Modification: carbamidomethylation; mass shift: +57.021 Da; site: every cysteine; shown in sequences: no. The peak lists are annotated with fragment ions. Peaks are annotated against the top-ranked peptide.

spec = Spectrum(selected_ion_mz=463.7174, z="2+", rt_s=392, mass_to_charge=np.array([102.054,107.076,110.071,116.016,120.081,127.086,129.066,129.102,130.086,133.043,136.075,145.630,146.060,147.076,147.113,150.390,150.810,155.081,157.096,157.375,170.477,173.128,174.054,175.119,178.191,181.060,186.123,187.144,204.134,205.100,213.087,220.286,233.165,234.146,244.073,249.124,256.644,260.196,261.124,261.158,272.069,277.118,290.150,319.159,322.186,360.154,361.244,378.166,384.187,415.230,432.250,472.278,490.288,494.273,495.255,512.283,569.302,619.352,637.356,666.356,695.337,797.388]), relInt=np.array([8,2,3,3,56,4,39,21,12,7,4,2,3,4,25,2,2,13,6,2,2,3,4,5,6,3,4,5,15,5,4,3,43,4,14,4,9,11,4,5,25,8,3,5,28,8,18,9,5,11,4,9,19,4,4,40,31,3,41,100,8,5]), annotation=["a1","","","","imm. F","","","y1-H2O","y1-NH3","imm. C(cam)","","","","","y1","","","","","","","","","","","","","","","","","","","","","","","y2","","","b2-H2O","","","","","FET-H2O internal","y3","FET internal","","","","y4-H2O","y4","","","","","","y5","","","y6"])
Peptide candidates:
#1 ECFETLK - 99%
Modifications: only the fixed ones; Formula: C40H63N9O14S; Calculated mass: 925.4215 Da; Neutral mass: 925.420 Da

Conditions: The proteins underwent trypsin digestion. For these measurements the instrument was Orbitrap Fusion Lumos.